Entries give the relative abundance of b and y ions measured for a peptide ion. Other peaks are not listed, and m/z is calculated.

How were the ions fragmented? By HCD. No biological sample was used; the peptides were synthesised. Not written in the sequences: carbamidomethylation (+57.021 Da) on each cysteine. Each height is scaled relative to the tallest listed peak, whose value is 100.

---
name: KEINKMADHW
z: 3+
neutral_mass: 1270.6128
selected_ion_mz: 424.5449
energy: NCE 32
mass_to_charge: [205.097, 258.145, 330.134, 342.156, 371.229, 394.181, 451.203, 457.183, 465.739, 485.272, 507.745, 528.220, 534.269, 572.266, 613.367, 659.261, 787.356, 901.398]
intensity: [85, 9, 4, 69, 18, 4, 10, 19, 6, 16, 10, 100, 10, 13, 24, 76, 10, 13]
ann: ["y1", "b2", "y5 2+", "y2", "b3", "y6 2+", "y7 2+", "y3", "b8 2+", "b4", "y8 2+", "y4", "b9 2+", "y9 2+", "b5", "y5", "y6", "y7"]

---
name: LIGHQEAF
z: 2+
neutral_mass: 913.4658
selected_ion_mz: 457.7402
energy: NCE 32
mass_to_charge: [166.086, 227.175, 237.123, 275.161, 339.682, 375.201, 421.256, 494.225, 549.314, 631.283, 678.357, 688.305, 749.394, 801.389]
intensity: [100, 9, 17, 2, 5, 2, 10, 6, 13, 6, 26, 24, 14, 8]
ann: ["y1", "b2", "y2", "b5 2+", "b6 2+", "b7 2+", "b4", "y4", "b5", "y5", "b6", "y6", "b7", "y7"]

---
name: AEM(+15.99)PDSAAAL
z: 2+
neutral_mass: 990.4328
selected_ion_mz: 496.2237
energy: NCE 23
mass_to_charge: [132.102, 201.087, 203.139, 274.176, 348.122, 560.202, 644.325, 647.234, 718.271, 789.308, 860.345]
intensity: [63, 6, 54, 3, 10, 4, 6, 6, 43, 100, 52]
ann: ["y1", "b2", "y2", "y3", "b3", "b5", "y7", "b6", "b7", "b8", "b9"]

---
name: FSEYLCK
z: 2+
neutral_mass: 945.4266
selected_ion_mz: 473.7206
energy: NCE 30
mass_to_charge: [147.113, 235.108, 307.143, 364.150, 420.228, 527.214, 583.291, 712.333, 799.365]
intensity: [14, 22, 75, 4, 33, 2, 41, 58, 100]
ann: ["y1", "b2", "y2", "b3", "y3", "b4", "y4", "y5", "y6"]

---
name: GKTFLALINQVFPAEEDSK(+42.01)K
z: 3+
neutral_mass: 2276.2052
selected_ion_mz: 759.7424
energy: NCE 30
mass_to_charge: [147.113, 186.124, 317.218, 404.250, 434.240, 473.230, 479.790, 519.277, 543.819, 546.764, 593.353, 618.361, 648.320, 731.445, 777.362, 844.529, 848.400, 945.452, 958.572, 1086.631, 1092.521, 1185.699, 1191.589, 1332.767]
intensity: [4, 4, 4, 9, 2, 44, 2, 7, 7, 21, 2, 9, 7, 10, 12, 11, 16, 100, 2, 12, 42, 11, 6, 6]
ann: ["y1", "b2", "y2", "y3", "b4", "y8 2+", "b9 2+", "y4", "b10 2+", "y9 2+", "b11 2+", "b6", "y5", "b7", "y6", "b8", "y7", "y8", "b9", "b10", "y9", "b11", "y10", "b12"]

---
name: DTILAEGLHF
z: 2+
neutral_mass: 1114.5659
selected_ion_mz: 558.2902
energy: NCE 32
mass_to_charge: [217.082, 303.145, 330.166, 443.250, 473.251, 602.293, 673.330, 786.414, 899.499]
intensity: [38, 89, 19, 14, 16, 22, 90, 100, 24]
ann: ["b2", "y2", "b3", "b4", "y4", "y5", "y6", "y7", "y8"]

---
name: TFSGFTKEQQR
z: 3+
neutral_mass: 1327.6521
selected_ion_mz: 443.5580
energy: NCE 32
mass_to_charge: [175.119, 249.123, 303.178, 344.690, 393.177, 395.214, 431.236, 468.749, 497.259, 540.775, 560.279, 614.309, 688.374, 789.421, 936.490, 993.511]
intensity: [100, 18, 14, 10, 6, 26, 26, 24, 21, 80, 69, 11, 49, 53, 6, 7]
ann: ["y1", "b2", "y2", "y5 2+", "b4", "y6 2+", "y3", "y7 2+", "y8 2+", "y9 2+", "y4", "y10 2+", "y5", "y6", "y7", "y8"]

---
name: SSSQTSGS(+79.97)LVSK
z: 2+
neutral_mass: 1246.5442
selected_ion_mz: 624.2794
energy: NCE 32
mass_to_charge: [147.113, 175.071, 234.145, 333.213, 390.162, 446.297, 491.210, 670.317, 757.349, 858.397, 1073.487]
intensity: [53, 58, 100, 28, 9, 14, 10, 15, 66, 97, 22]
ann: ["y1", "b2", "y2", "y3", "b4", "y4", "b5", "y6", "y7", "y8", "y10"]

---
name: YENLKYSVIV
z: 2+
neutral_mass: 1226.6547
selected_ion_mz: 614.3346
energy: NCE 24
mass_to_charge: [118.086, 231.170, 293.113, 407.156, 449.719, 499.253, 520.240, 532.803, 555.795, 648.335, 708.429, 811.398, 821.513, 898.430, 935.556, 997.499, 1064.599, 1110.583]
intensity: [15, 35, 16, 7, 2, 13, 7, 1, 10, 3, 6, 4, 3, 7, 18, 100, 2, 26]
ann: ["y1", "y2", "b2", "b3", "b7 2+", "b8 2+", "b4", "y9 2+", "b9 2+", "b5", "y6", "b6", "y7", "b7", "y8", "b8", "y9", "b9"]

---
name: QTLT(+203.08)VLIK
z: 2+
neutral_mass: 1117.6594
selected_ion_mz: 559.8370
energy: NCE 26
mass_to_charge: [147.113, 230.114, 260.197, 343.198, 373.281, 472.349, 776.476, 889.560, 990.608]
intensity: [57, 62, 34, 11, 100, 53, 26, 90, 22]
ann: ["y1", "b2", "y2", "b3", "y3", "y4", "y5", "y6", "y7"]